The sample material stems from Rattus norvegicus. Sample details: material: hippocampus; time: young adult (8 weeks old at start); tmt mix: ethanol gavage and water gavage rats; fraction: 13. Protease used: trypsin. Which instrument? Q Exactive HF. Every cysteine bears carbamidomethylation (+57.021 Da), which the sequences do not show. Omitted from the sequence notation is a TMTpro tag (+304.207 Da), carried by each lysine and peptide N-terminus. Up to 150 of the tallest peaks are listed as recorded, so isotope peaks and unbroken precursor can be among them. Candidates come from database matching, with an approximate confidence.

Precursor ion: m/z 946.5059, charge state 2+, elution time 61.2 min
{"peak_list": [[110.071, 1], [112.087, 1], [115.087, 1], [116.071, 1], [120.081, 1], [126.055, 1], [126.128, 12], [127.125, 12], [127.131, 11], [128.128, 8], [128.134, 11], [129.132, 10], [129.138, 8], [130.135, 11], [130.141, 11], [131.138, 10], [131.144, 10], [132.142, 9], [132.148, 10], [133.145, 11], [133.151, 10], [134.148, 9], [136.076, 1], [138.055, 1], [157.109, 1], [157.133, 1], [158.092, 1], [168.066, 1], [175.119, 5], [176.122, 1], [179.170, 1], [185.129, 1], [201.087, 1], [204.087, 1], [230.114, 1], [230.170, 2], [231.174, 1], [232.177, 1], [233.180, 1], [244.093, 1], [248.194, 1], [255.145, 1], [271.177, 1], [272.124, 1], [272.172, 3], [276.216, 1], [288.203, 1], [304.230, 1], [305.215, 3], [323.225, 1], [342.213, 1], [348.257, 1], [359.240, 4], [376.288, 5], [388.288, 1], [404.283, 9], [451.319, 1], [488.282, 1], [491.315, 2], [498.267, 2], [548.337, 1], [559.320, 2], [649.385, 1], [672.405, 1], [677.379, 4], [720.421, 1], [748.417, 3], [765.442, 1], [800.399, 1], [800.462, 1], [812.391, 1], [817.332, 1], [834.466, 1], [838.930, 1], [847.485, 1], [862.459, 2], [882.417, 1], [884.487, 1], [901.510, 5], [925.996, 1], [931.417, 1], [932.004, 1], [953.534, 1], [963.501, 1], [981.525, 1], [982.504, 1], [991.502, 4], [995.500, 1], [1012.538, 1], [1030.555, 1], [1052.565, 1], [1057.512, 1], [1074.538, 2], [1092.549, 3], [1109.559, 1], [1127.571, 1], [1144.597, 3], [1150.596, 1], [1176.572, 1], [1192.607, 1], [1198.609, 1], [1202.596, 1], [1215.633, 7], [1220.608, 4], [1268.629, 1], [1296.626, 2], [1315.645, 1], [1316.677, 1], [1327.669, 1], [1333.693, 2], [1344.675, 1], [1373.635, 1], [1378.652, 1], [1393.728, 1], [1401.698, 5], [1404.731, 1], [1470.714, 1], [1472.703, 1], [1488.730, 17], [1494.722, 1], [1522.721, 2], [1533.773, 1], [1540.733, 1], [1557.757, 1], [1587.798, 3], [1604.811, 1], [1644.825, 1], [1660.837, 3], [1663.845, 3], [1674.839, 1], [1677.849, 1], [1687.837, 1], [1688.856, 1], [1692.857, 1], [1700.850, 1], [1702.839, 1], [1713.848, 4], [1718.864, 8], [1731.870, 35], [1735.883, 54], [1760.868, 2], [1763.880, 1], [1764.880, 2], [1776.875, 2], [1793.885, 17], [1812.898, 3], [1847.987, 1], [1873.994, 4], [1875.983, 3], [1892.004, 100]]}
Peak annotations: y1 175.12 | y2 288.20 | y3 359.24 | y4 488.28 | y5 559.32 | y6 672.41 | y7 800.46 | y8 901.51 | y9 1030.56 | y10 1144.60 | y11 1215.63 | y12 1344.68 | y13 1401.70 | y14 1488.73 | b1 404.28 | b2 491.32 | b3 548.34 | b4 677.38 | b5 748.42 | b6 862.46 | b7 991.50 | b8 1092.55 | b9 1220.61 | b10 1333.69 | b11 1404.73 | b12 1533.77 | b13 1604.81 | y1-H2O 157.11 | y1-NH3 158.09 | y2-NH3 271.18 | y3-NH3 342.21 | y8-NH3 884.49 | y9-H2O 1012.54 | y10-NH3 1127.57 | y11-NH3 1198.61 | y14-H2O 1470.71 | b8-H2O 1074.54 | b9-H2O 1202.60 | b10-NH3 1316.68 | a1 376.29 | a4 649.39 | a5 720.42 | a6 834.47 | a7 963.50 | a9 1192.61 | p 1892.00 | int AEA 272.12 | immonium R-NH3 112.09 | intact tag 305.22 | reporter ion 126.13 | reporter ion 127.13 | reporter ion 127.13 | reporter ion 128.13 | reporter ion 128.13 | reporter ion 129.13 | reporter ion 129.14 | reporter ion 130.14 | reporter ion 130.14 | reporter ion 131.14 | reporter ion 131.14 | reporter ion 132.14 | reporter ion 132.15 | reporter ion 133.15 | reporter ion 133.15 | reporter ion 134.15 | y1 isotope 176.12
Plausible peptides:
1. VSGEANETQIAEALR, confident, 99%
Molecular formula: C73[13C]7H135N21[15N]2O29 | Error: +0.0 ppm | Share of listed intensity explained: 67% | Cleavages seen: 14 of 14 | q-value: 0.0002 | Neutral mass: 1890.997 Da